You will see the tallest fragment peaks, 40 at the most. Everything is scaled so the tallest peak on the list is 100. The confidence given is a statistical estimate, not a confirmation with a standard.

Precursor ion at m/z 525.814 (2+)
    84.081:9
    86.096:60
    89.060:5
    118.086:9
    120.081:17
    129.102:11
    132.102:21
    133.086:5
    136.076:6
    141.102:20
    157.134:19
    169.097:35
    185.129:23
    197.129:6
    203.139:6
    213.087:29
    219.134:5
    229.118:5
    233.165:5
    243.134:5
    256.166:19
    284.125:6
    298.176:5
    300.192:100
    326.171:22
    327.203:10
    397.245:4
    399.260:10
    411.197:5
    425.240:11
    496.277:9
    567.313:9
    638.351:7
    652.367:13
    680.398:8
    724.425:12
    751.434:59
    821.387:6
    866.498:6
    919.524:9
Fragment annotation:
- y1 +L, 132.102
- y2 +A, 203.139
- y3 +P, 300.192
- y4 +V, 399.260
- y7 +PDI, 724.425
- y9 +AA, 866.498
- b2 +AL, 185.129
- b3 +A, 256.166
- b4 +A, 327.203
- b7 +PDI, 652.367
- b8 +V, 751.434
- b10 +PA, 919.524
- a2, 157.134
- internal AP-CO, 141.102
- internal AP, 169.097
- internal VP, 197.129
- internal PD, 213.087
- internal DI, 229.118
- internal APD, 284.125
- internal PDI, 326.171
- internal PDIV, 425.240
- imm. L/I, 86.096
Top hit: ALAAPDIVPAL
Assignment confidence: 99%
Formula: C49H83N11O14
Theoretical neutral mass: 1049.6121 Da
Intensity explained: 79%
Bonds covered: 7 of 10
Taxon: Homo sapiens
Order not shown by the fragments: A1-L2, P5-I7

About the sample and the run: The sample was taken from Homo sapiens. HLA-I complexes from SK-N-MC/HLA-A*02:01 cells were immunoprecipitated (bb7.2 then w6/32) and acid-eluted. Peptides were fractionated on monolithic C18 RP-HPLC into pools, then analysed label-free on an Orbitrap Fusion. The sample: run type: fraction series; strain: SK-N-MC expressing HLA-A*02:01; material: cells; health: Ewing sarcoma; treatment: interferon gamma; dose: 100 IU/mL; time: 24 h; extract: HLA class I peptides (bb7.2 immunoprecipitation); fraction: 8. Proteolytic digestion was not part of the sample preparation. Which instrument and fragmentation? Orbitrap Fusion and HCD.